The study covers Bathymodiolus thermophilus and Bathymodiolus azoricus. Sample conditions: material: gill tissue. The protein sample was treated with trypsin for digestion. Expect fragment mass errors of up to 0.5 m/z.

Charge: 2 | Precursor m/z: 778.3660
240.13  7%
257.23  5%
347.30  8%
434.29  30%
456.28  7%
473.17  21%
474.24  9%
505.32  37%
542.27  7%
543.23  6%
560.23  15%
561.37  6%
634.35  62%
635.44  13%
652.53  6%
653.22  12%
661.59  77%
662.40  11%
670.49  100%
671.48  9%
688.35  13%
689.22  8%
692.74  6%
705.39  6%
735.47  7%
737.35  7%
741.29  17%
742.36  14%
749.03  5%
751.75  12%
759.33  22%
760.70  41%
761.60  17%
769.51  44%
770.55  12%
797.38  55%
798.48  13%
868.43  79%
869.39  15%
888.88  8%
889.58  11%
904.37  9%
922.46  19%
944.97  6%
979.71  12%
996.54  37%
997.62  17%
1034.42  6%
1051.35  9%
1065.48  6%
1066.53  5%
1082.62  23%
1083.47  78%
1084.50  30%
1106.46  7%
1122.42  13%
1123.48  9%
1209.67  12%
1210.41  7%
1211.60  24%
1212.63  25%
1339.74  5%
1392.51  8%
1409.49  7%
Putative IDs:
  SEQQSQAYEASSIK: 0.99
Chemical formula: C64H102N18O27 | Calculated mass: 1554.7162 Da | Bond coverage: 11 of 13 | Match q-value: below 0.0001 | Order not fixed by the main ion series: S1-E2, S12-I13
Marked peaks: y12++ at 670.49, y8 at 868.43, y10 at 1083.47, y6 at 634.35, y7 at 797.38, parent-H2O++ at 769.51, y5 at 505.32, y9 at 996.54, y4 at 434.29, y10 13C at 1084.50, y11 at 1211.60, b7 at 759.33, b4 at 473.17, b8 at 922.46, b7-H2O at 741.29, y9 13C at 997.62, b5 at 560.23, y8 13C at 869.39, b10 at 1122.42, y6 13C at 635.44, b6 at 688.35, y7 13C at 798.48, b9 at 1051.35, b10 13C at 1123.48, b8-H2O at 904.37, y3 at 347.30, b13-NH3 at 1392.51, b4-NH3 at 456.28, b13 at 1409.49, b5-H2O at 542.27, b9-NH3 at 1034.42, b5 13C at 561.37, y10-H2O at 1065.48, y12 at 1339.74